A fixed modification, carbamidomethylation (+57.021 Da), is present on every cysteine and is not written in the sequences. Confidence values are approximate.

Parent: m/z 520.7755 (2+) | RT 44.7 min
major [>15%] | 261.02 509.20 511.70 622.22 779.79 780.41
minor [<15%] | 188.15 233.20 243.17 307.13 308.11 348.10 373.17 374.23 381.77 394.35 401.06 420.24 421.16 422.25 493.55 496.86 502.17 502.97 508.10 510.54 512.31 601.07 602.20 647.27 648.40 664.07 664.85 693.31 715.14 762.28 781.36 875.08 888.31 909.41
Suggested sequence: MESALDQLK[Label:13C(6)]
Certainty: confident
Mods: a heavy SILAC label on K9
Chemical formula: C37[13C]6H75N11O16S
Calculated monoisotopic mass: 1039.5315 Da
Mass error: +4.7 ppm
Intensity explained: 67%
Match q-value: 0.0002
Protein match: Transaldolase (Taldo1, Q93092)
Protein positions: 11-19
Order not shown by the fragments: Q7-L8
Fragment ions:
m/z 780.41: y7
m/z 511.70: p-H2O++
m/z 261.02: b2
m/z 509.20: y4
m/z 622.22: y5
m/z 909.41: y8
m/z 693.31: y6
m/z 762.28: y7-H2O
m/z 781.36: y7 isotope
m/z 348.10: b3
m/z 401.06: b4-H2O
m/z 647.27: b6
m/z 888.31: b8
m/z 394.35: y3

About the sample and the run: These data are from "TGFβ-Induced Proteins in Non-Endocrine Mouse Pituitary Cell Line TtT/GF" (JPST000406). Sample organism: Mus musculus. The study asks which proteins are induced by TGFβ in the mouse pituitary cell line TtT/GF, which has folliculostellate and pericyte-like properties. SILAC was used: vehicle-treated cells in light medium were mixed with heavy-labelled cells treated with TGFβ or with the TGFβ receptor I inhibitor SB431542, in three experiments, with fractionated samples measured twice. Experimental condition: strain: TtT/GF; material: cultured cells; silac mix: vehicle (light) and SB431542 TGFβ receptor I inhibitor (heavy); fraction: fraction 2. The proteins were cleaved with trypsin. Note that the instrument was LTQ Orbitrap. Fragment tolerance: 0.5 m/z.